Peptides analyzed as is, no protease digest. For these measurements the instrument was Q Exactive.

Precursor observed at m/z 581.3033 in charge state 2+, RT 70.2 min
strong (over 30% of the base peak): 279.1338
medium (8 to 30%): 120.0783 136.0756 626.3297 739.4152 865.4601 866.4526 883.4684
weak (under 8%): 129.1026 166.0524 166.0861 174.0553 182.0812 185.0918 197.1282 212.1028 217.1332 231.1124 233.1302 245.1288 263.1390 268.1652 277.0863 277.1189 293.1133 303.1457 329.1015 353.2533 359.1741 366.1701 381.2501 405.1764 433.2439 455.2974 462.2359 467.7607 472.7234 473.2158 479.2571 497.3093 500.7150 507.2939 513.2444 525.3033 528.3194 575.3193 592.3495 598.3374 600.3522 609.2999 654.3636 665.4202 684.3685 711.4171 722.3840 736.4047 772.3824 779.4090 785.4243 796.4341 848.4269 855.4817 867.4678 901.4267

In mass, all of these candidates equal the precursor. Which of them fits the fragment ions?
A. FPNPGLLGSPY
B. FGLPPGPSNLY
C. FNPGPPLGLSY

A: FPNPGLLGSPY.

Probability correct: 0.99
Peak labels:
immonium Y 136.0756
y1 182.0812
internal SP 185.0918
internal PN 212.1028
a2 217.1332
b2 245.1288
internal PGL 268.1652
y2 279.1338
b3 359.1741
y3 366.1701
internal PGLL 381.2501
y4-H2O 405.1764
b5 513.2444
internal PGLLGS 525.3033
internal PNPGLL 592.3495
a6 598.3374
b6-NH3 609.2999
b6 626.3297
a7 711.4171
b7-NH3 722.3840
b7 739.4152
b8-NH3 779.4090
y8-H2O 785.4243
b8 796.4341
b9-H2O 865.4601
b9 883.4684